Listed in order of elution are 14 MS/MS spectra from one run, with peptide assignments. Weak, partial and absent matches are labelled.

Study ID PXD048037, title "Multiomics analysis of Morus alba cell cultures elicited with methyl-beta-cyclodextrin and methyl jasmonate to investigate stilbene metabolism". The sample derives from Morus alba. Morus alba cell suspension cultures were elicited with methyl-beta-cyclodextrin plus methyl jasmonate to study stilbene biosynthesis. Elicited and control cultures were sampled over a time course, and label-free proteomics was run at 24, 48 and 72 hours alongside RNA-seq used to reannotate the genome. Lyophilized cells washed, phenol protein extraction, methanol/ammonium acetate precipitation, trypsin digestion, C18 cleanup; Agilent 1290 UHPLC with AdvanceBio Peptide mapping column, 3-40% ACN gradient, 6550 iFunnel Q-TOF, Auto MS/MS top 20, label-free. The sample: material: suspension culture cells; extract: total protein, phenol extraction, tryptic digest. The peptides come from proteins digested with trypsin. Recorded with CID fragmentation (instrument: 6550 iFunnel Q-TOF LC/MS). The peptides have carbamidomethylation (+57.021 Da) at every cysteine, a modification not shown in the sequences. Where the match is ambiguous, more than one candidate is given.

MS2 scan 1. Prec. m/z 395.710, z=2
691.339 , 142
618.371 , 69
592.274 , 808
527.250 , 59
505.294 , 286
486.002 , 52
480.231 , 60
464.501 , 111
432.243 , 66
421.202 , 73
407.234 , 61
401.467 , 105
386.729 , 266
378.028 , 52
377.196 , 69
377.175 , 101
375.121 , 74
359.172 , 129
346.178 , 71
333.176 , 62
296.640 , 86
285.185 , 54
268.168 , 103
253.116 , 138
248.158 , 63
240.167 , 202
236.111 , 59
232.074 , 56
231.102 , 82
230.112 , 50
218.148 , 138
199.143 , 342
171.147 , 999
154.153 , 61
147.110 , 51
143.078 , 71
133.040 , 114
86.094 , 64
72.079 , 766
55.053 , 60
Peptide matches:
1. VVCVDAK (99%)
PTMs: only the fixed ones
Formula: C33H59N9O11S
Neutral mass: 789.405 Da
Residues whose order the peaks leave open: none
Identified fragments:
691.339 , 142 <y(6)>
618.371 , 69 <?>
592.274 , 808 <y(5)>
527.250 , 59 <?>
505.294 , 286 <?>
486.002 , 52 <?>
480.231 , 60 <?>
464.501 , 111 <?>
432.243 , 66 <y(4)>
421.202 , 73 <?>
407.234 , 61 <?>
401.467 , 105 <?>
386.729 , 266 <?>
378.028 , 52 <?>
377.196 , 69 <?>
377.175 , 101 <?>
375.121 , 74 <?>
359.172 , 129 <b(3)>
346.178 , 71 <y(6)(2+)>
333.176 , 62 <y(3)>
296.640 , 86 <y(5)(2+)>
285.185 , 54 <?>
268.168 , 103 <?>
253.116 , 138 <?>
248.158 , 63 <?>
240.167 , 202 <?>
236.111 , 59 <?>
232.074 , 56 <?>
231.102 , 82 <?>
230.112 , 50 <?>
218.148 , 138 <y(2)>
199.143 , 342 <b(2)>
171.147 , 999 <a(2)>
154.153 , 61 <?>
147.110 , 51 <y(1)>
143.078 , 71 <?>
133.040 , 114 <?>
86.094 , 64 <?>
72.079 , 766 <immonium V>
55.053 , 60 <?>

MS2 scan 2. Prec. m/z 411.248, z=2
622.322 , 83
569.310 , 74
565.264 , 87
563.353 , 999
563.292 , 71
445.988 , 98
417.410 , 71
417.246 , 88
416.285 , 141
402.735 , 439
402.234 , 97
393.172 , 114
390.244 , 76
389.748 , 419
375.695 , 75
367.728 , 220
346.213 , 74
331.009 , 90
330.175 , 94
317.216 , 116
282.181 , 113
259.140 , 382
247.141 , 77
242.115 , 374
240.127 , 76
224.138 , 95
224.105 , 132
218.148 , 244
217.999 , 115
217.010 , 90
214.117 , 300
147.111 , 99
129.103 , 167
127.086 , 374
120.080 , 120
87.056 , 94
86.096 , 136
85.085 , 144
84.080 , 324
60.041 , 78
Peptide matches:
1. SK[Carbamyl]FVVAK (90%)
PTMs: carbamylation on K2
Formula: C38H64N10O10
Neutral mass: 820.481 Da
Residues whose order the peaks leave open: none
Identified fragments:
622.322 , 83 <?>
569.310 , 74 <?>
565.264 , 87 <?>
563.353 , 999 <y(5)>
563.292 , 71 <?>
445.988 , 98 <?>
417.410 , 71 <?>
417.246 , 88 <FVVA internal>
416.285 , 141 <y(4)>
402.735 , 439 <p-NH3(2+)>
402.234 , 97 <p-H2O(2+)>
393.172 , 114 <?>
390.244 , 76 <?>
389.748 , 419 <?>
375.695 , 75 <?>
367.728 , 220 <y(6)(2+)>
346.213 , 74 <FVV internal>
331.009 , 90 <?>
330.175 , 94 <?>
317.216 , 116 <y(3)>
282.181 , 113 <y(5)(2+)>
259.140 , 382 <b(2)>
247.141 , 77 <FV internal>
242.115 , 374 <b(2)-NH3>
240.127 , 76 <?>
224.138 , 95 <?>
224.105 , 132 <?>
218.148 , 244 <y(2)>
217.999 , 115 <?>
217.010 , 90 <?>
214.117 , 300 <?>
147.111 , 99 <y(1)>
129.103 , 167 <y(1)-H2O>
127.086 , 374 <?>
120.080 , 120 <immonium F>
87.056 , 94 <?>
86.096 , 136 <?>
85.085 , 144 <?>
84.080 , 324 <immonium K-NH3>
60.041 , 78 <?>

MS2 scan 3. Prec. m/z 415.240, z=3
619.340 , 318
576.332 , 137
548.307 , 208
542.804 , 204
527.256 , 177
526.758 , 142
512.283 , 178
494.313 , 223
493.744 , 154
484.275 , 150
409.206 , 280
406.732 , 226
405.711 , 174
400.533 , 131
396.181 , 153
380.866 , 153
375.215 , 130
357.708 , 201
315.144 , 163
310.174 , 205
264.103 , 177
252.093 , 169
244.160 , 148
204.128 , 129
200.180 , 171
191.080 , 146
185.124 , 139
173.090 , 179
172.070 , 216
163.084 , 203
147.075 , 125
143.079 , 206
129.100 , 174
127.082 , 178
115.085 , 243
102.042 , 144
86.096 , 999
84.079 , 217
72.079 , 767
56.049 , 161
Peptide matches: none found
Neutral mass: 1242.698 Da

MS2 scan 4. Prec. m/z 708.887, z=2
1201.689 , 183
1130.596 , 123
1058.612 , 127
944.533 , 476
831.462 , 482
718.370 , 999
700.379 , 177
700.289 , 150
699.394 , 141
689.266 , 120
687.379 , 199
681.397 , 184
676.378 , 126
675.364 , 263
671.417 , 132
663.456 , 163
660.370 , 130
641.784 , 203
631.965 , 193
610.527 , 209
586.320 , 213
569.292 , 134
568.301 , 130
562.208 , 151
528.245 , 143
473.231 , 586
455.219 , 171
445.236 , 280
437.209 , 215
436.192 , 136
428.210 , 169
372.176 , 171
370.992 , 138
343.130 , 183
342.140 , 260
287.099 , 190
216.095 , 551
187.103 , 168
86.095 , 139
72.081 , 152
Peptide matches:
1. TNSGIILPEKSSK[Carbamyl] (25%)
2. TNSGIILPEK[Carbamyl]SSK (15%)
Neutral mass: 1415.759 Da
Identified fragments under the best match:
1201.689 , 183 <y(11)>
1130.596 , 123 <?>
1058.612 , 127 <?>
944.533 , 476 <y(8)>
831.462 , 482 <y(7)>
718.370 , 999 <y(6)>
700.379 , 177 <p-NH3(2+)>
700.289 , 150 <?>
699.394 , 141 <b(7)>
689.266 , 120 <?>
687.379 , 199 <?>
681.397 , 184 <b(7)-H2O>
676.378 , 126 <?>
675.364 , 263 <?>
671.417 , 132 <?>
663.456 , 163 <?>
660.370 , 130 <?>
641.784 , 203 <?>
631.965 , 193 <?>
610.527 , 209 <?>
586.320 , 213 <b(6)>
569.292 , 134 <b(6)-NH3>
568.301 , 130 <b(6)-H2O>
562.208 , 151 <?>
528.245 , 143 <?>
473.231 , 586 <b(5)>
455.219 , 171 <b(5)-H2O>
445.236 , 280 <a(5)>
437.209 , 215 <?>
436.192 , 136 <?>
428.210 , 169 <?>
372.176 , 171 <?>
370.992 , 138 <?>
343.130 , 183 <b(4)-NH3>
342.140 , 260 <b(4)-H2O>
287.099 , 190 <?>
216.095 , 551 <b(2)>
187.103 , 168 <?>
86.095 , 139 <immonium L/I>
72.081 , 152 <?>

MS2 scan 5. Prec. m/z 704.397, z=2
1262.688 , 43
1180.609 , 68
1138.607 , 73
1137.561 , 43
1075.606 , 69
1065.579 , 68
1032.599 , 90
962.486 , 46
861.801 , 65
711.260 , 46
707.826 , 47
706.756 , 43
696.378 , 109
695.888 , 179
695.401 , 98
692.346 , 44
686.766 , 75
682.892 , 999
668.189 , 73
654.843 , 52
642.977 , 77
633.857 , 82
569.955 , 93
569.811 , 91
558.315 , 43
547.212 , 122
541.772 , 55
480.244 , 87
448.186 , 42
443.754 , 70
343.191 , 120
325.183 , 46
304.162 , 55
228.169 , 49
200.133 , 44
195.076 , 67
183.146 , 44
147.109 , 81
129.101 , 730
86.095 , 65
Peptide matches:
1. VKDSK[Carbamyl]TLLFGEK (30%)
Neutral mass: 1406.779 Da
Identified fragments:
1262.688 , 43 <?>
1180.609 , 68 <y(10)>
1138.607 , 73 <?>
1137.561 , 43 <?>
1075.606 , 69 <b(9)>
1065.579 , 68 <y(9)>
1032.599 , 90 <?>
962.486 , 46 <?>
861.801 , 65 <?>
711.260 , 46 <?>
707.826 , 47 <?>
706.756 , 43 <?>
696.378 , 109 <?>
695.888 , 179 <p-NH3(2+)>
695.401 , 98 <?>
692.346 , 44 <?>
686.766 , 75 <?>
682.892 , 999 <?>
668.189 , 73 <?>
654.843 , 52 <y(11)(2+)>
642.977 , 77 <?>
633.857 , 82 <?>
569.955 , 93 <?>
569.811 , 91 <?>
558.315 , 43 <b(10)-NH3(2+)>
547.212 , 122 <?>
541.772 , 55 <?>
480.244 , 87 <y(4)>
448.186 , 42 <?>
443.754 , 70 <?>
343.191 , 120 <b(3)>
325.183 , 46 <b(3)-H2O>
304.162 , 55 <?>
228.169 , 49 <b(2)>
200.133 , 44 <?>
195.076 , 67 <?>
183.146 , 44 <?>
147.109 , 81 <y(1)>
129.101 , 730 <y(1)-H2O>
86.095 , 65 <immonium L/I>

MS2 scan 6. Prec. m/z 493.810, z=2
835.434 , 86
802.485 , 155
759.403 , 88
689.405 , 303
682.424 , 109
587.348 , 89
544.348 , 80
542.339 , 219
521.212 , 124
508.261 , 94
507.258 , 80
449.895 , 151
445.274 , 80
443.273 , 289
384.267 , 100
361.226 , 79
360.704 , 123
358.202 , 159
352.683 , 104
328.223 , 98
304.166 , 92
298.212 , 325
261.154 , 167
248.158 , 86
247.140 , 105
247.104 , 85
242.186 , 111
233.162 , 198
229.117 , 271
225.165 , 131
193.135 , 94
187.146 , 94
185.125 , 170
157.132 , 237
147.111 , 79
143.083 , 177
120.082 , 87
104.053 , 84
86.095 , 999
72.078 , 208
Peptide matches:
1. AILFVPK[Carbamyl]R (90%)
PTMs: carbamylation on K7
Formula: C47H79N13O10
Neutral mass: 985.605 Da
Residues whose order the peaks leave open: A1-I2, P6-R8
Identified fragments:
835.434 , 86 <?>
802.485 , 155 <y(6)>
759.403 , 88 <?>
689.405 , 303 <y(5)>
682.424 , 109 <?>
587.348 , 89 <?>
544.348 , 80 <b(5)>
542.339 , 219 <y(4)>
521.212 , 124 <?>
508.261 , 94 <?>
507.258 , 80 <?>
449.895 , 151 <?>
445.274 , 80 <b(4)>
443.273 , 289 <y(3)>
384.267 , 100 <?>
361.226 , 79 <?>
360.704 , 123 <?>
358.202 , 159 <?>
352.683 , 104 <?>
328.223 , 98 <?>
304.166 , 92 <?>
298.212 , 325 <b(3)>
261.154 , 167 <?>
248.158 , 86 <?>
247.140 , 105 <?>
247.104 , 85 <?>
242.186 , 111 <?>
233.162 , 198 <?>
229.117 , 271 <?>
225.165 , 131 <?>
193.135 , 94 <?>
187.146 , 94 <?>
185.125 , 170 <b(2)>
157.132 , 237 <a(2)>
147.111 , 79 <?>
143.083 , 177 <?>
120.082 , 87 <immonium F>
104.053 , 84 <?>
86.095 , 999 <immonium L/I>
72.078 , 208 <immonium V>

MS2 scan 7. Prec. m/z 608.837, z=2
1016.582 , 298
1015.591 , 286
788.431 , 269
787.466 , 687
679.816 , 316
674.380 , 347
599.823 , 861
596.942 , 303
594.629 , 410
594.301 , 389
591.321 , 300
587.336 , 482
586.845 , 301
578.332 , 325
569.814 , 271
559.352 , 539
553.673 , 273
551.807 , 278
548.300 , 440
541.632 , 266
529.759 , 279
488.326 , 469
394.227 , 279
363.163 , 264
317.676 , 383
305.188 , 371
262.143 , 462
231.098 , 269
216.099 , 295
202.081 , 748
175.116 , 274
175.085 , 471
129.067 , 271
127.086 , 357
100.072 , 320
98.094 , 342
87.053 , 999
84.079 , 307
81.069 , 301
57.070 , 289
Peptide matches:
1. NSGK[Carbamyl]LDALLSR (85%)
PTMs: carbamylation on K4
Formula: C50H89N17O18
Neutral mass: 1215.659 Da
Residues whose order the peaks leave open: G3-K4, L8-S10
Identified fragments:
1016.582 , 298 <?>
1015.591 , 286 <y(9)>
788.431 , 269 <?>
787.466 , 687 <y(7)>
679.816 , 316 <?>
674.380 , 347 <y(6)>
599.823 , 861 <p-H2O(2+)>
596.942 , 303 <?>
594.629 , 410 <?>
594.301 , 389 <?>
591.321 , 300 <?>
587.336 , 482 <?>
586.845 , 301 <?>
578.332 , 325 <?>
569.814 , 271 <?>
559.352 , 539 <y(5)>
553.673 , 273 <?>
551.807 , 278 <y(10)(2+)>
548.300 , 440 <?>
541.632 , 266 <?>
529.759 , 279 <?>
488.326 , 469 <y(4)>
394.227 , 279 <?>
363.163 , 264 <?>
317.676 , 383 <?>
305.188 , 371 <?>
262.143 , 462 <?>
231.098 , 269 <?>
216.099 , 295 <?>
202.081 , 748 <b(2)>
175.116 , 274 <y(1)>
175.085 , 471 <?>
129.067 , 271 <?>
127.086 , 357 <?>
100.072 , 320 <?>
98.094 , 342 <?>
87.053 , 999 <immonium N>
84.079 , 307 <?>
81.069 , 301 <?>
57.070 , 289 <?>

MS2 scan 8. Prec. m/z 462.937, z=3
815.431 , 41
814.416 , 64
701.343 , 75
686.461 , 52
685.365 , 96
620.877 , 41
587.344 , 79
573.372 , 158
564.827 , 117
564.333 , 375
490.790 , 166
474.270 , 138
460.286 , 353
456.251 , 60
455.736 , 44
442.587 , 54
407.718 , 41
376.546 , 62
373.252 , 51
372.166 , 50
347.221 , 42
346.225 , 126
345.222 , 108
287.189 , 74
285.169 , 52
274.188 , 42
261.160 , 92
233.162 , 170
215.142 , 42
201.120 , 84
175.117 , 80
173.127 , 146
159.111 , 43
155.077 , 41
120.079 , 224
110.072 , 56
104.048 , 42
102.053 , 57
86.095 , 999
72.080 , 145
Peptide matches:
1. VTAEK[Carbamyl]EILSVVR (80%)
Neutral mass: 1385.789 Da
Identified fragments:
815.431 , 41 <?>
814.416 , 64 <b(7)>
701.343 , 75 <b(6)>
686.461 , 52 <y(6)>
685.365 , 96 <?>
620.877 , 41 <?>
587.344 , 79 <?>
573.372 , 158 <y(5)>
564.827 , 117 <?>
564.333 , 375 <?>
490.790 , 166 <?>
474.270 , 138 <?>
460.286 , 353 <y(4)>
456.251 , 60 <?>
455.736 , 44 <?>
442.587 , 54 <?>
407.718 , 41 <b(7)(2+)>
376.546 , 62 <?>
373.252 , 51 <y(3)>
372.166 , 50 <?>
347.221 , 42 <?>
346.225 , 126 <?>
345.222 , 108 <?>
287.189 , 74 <y(5)(2+)>
285.169 , 52 <?>
274.188 , 42 <y(2)>
261.160 , 92 <?>
233.162 , 170 <?>
215.142 , 42 <?>
201.120 , 84 <b(2)>
175.117 , 80 <y(1)>
173.127 , 146 <a(2)>
159.111 , 43 <?>
155.077 , 41 <?>
120.079 , 224 <?>
110.072 , 56 <?>
104.048 , 42 <?>
102.053 , 57 <?>
86.095 , 999 <immonium L/I>
72.080 , 145 <immonium V>

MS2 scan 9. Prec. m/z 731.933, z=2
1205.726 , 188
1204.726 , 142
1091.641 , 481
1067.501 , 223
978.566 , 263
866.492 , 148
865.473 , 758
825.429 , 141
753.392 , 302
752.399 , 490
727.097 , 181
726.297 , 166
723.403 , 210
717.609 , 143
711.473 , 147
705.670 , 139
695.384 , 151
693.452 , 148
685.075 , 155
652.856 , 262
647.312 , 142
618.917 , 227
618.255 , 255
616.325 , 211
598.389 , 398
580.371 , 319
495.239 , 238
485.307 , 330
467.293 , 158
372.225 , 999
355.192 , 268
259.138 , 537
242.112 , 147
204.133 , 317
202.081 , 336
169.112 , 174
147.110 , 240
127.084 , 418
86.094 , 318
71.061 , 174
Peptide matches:
1. SK[Carbamyl]ILIIGGTGYIGK (70%)
2. [Carbamyl]-SKILIIGGTGYIGK (15%)
Neutral mass: 1461.851 Da
Identified fragments under the best match:
1205.726 , 188 <y(12) 13C>
1204.726 , 142 <y(12)>
1091.641 , 481 <y(11)>
1067.501 , 223 <?>
978.566 , 263 <y(10)>
866.492 , 148 <?>
865.473 , 758 <y(9)>
825.429 , 141 <?>
753.392 , 302 <?>
752.399 , 490 <y(8)>
727.097 , 181 <?>
726.297 , 166 <?>
723.403 , 210 <?>
717.609 , 143 <?>
711.473 , 147 <b(6)>
705.670 , 139 <?>
695.384 , 151 <?>
693.452 , 148 <b(6)-H2O>
685.075 , 155 <?>
652.856 , 262 <?>
647.312 , 142 <?>
618.917 , 227 <?>
618.255 , 255 <?>
616.325 , 211 <?>
598.389 , 398 <b(5)>
580.371 , 319 <b(5)-H2O>
495.239 , 238 <?>
485.307 , 330 <b(4)>
467.293 , 158 <b(4)-H2O>
372.225 , 999 <b(3)>
355.192 , 268 <b(3)-NH3>
259.138 , 537 <b(2)>
242.112 , 147 <b(2)-NH3>
204.133 , 317 <y(2)>
202.081 , 336 <?>
169.112 , 174 <?>
147.110 , 240 <y(1)>
127.084 , 418 <?>
86.094 , 318 <immonium L/I>
71.061 , 174 <?>

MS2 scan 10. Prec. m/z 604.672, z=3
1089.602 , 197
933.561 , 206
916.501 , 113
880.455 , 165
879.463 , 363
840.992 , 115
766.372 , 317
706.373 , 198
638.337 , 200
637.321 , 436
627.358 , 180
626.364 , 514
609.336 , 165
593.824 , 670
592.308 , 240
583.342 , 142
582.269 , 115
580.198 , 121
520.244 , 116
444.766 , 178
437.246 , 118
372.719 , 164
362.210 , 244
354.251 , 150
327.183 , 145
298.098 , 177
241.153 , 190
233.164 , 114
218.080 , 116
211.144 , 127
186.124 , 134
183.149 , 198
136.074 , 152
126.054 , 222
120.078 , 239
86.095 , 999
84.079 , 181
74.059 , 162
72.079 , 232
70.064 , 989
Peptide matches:
1. [Carbamyl]-VGLKGQPPIIEGELYR (15%)
2. VGLK[Carbamyl]GQPPIIEGELYR (10%)
Neutral mass: 1810.994 Da
Identified fragments under the best match:
1089.602 , 197 <y(9)>
933.561 , 206 <b(9)>
916.501 , 113 <?>
880.455 , 165 <?>
879.463 , 363 <y(7)>
840.992 , 115 <?>
766.372 , 317 <y(6)>
706.373 , 198 <?>
638.337 , 200 <?>
637.321 , 436 <y(5)>
627.358 , 180 <?>
626.364 , 514 <b(6)>
609.336 , 165 <b(6)-NH3>
593.824 , 670 <y(10)(2+)>
592.308 , 240 <?>
583.342 , 142 <?>
582.269 , 115 <?>
580.198 , 121 <?>
520.244 , 116 <?>
444.766 , 178 <?>
437.246 , 118 <?>
372.719 , 164 <?>
362.210 , 244 <b(7)(2+)>
354.251 , 150 <?>
327.183 , 145 <?>
298.098 , 177 <?>
241.153 , 190 <?>
233.164 , 114 <?>
218.080 , 116 <?>
211.144 , 127 <PI internal>
186.124 , 134 <KG internal>
183.149 , 198 <PI-CO internal>
136.074 , 152 <immonium Y>
126.054 , 222 <?>
120.078 , 239 <?>
86.095 , 999 <immonium L/I>
84.079 , 181 <?>
74.059 , 162 <?>
72.079 , 232 <immonium V>
70.064 , 989 <immonium P>

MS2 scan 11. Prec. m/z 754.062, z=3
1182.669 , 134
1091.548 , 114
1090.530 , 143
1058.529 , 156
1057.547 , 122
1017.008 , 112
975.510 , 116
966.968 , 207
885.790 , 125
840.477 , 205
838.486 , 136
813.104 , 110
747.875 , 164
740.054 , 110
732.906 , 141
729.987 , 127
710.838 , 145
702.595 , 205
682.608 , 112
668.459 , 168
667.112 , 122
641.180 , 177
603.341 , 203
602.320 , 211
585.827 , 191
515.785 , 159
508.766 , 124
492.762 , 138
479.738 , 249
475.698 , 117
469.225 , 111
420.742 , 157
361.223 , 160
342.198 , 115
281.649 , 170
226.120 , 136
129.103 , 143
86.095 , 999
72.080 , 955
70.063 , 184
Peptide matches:
1. SDKVK[Carbamyl]DELVLDGSDIELVSR (15%)
2. [Carbamyl]-SDKVKDELVLDGSDIELVSR (10%)
3. SDK[Carbamyl]VKDELVLDGSDIELVSR (10%)
Neutral mass: 2259.164 Da
Identified fragments under the best match:
1182.669 , 134 <?>
1091.548 , 114 <?>
1090.530 , 143 <y(10)>
1058.529 , 156 <?>
1057.547 , 122 <b(9)>
1017.008 , 112 <?>
975.510 , 116 <y(9)>
966.968 , 207 <?>
885.790 , 125 <?>
840.477 , 205 <?>
838.486 , 136 <?>
813.104 , 110 <?>
747.875 , 164 <?>
740.054 , 110 <?>
732.906 , 141 <?>
729.987 , 127 <?>
710.838 , 145 <?>
702.595 , 205 <?>
682.608 , 112 <?>
668.459 , 168 <?>
667.112 , 122 <?>
641.180 , 177 <?>
603.341 , 203 <y(5)>
602.320 , 211 <y(11)(2+)>
585.827 , 191 <b(10)(2+)>
515.785 , 159 <?>
508.766 , 124 <?>
492.762 , 138 <?>
479.738 , 249 <b(8)(2+)>
475.698 , 117 <?>
469.225 , 111 <?>
420.742 , 157 <?>
361.223 , 160 <y(3)>
342.198 , 115 <?>
281.649 , 170 <?>
226.120 , 136 <?>
129.103 , 143 <?>
86.095 , 999 <immonium L/I>
72.080 , 955 <immonium V>
70.063 , 184 <?>

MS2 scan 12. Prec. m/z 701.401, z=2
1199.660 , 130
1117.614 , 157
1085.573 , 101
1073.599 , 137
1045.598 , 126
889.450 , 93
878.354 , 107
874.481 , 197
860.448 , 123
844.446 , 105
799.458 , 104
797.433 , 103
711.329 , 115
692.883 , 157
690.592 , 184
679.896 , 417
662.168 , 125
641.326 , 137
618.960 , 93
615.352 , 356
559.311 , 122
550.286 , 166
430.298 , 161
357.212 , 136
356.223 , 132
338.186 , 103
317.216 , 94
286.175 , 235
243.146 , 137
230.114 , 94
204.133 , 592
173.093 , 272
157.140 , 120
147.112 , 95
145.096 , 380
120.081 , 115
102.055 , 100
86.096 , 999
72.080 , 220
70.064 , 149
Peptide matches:
1. TAIAK[Carbamyl]DVTELIGK (90%)
PTMs: carbamylation on K5
Formula: C61H108N16O21
Neutral mass: 1400.787 Da
Residues whose order the peaks leave open: T1-A2, D6-E9
Identified fragments:
1199.660 , 130 <?>
1117.614 , 157 <?>
1085.573 , 101 <b(10)>
1073.599 , 137 <?>
1045.598 , 126 <y(9)>
889.450 , 93 <?>
878.354 , 107 <?>
874.481 , 197 <y(8)>
860.448 , 123 <?>
844.446 , 105 <?>
799.458 , 104 <?>
797.433 , 103 <?>
711.329 , 115 <?>
692.883 , 157 <p-NH3(2+)>
690.592 , 184 <?>
679.896 , 417 <?>
662.168 , 125 <?>
641.326 , 137 <?>
618.960 , 93 <?>
615.352 , 356 <y(11)(2+)>
559.311 , 122 <?>
550.286 , 166 <?>
430.298 , 161 <y(4)>
357.212 , 136 <b(4)>
356.223 , 132 <?>
338.186 , 103 <?>
317.216 , 94 <y(3)>
286.175 , 235 <b(3)>
243.146 , 137 <AK[Carbamyl] internal>
230.114 , 94 <?>
204.133 , 592 <y(2)>
173.093 , 272 <b(2)>
157.140 , 120 <?>
147.112 , 95 <y(1)>
145.096 , 380 <a(2)>
120.081 , 115 <?>
102.055 , 100 <immonium E>
86.096 , 999 <immonium L/I>
72.080 , 220 <immonium V>
70.064 , 149 <?>

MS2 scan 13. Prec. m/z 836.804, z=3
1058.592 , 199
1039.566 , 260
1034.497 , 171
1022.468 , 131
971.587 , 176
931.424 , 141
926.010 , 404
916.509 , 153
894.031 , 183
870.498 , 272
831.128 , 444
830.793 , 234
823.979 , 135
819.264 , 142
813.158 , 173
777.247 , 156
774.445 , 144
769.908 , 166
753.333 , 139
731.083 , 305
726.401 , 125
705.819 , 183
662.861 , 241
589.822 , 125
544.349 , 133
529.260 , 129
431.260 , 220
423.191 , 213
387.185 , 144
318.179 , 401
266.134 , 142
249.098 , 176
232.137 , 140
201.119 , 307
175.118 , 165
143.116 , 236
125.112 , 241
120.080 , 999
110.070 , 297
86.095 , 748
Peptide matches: unassigned
Neutral mass: 2507.390 Da

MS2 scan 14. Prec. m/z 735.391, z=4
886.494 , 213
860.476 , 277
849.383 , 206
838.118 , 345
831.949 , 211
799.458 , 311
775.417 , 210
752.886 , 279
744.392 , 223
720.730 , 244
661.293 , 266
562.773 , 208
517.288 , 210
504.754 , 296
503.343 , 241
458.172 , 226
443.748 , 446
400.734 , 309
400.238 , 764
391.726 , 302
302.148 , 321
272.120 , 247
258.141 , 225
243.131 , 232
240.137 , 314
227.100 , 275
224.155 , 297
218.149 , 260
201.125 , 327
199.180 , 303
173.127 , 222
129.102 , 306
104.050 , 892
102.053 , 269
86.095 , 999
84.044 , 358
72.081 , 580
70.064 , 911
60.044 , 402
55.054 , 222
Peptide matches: none found
Neutral mass: 2937.535 Da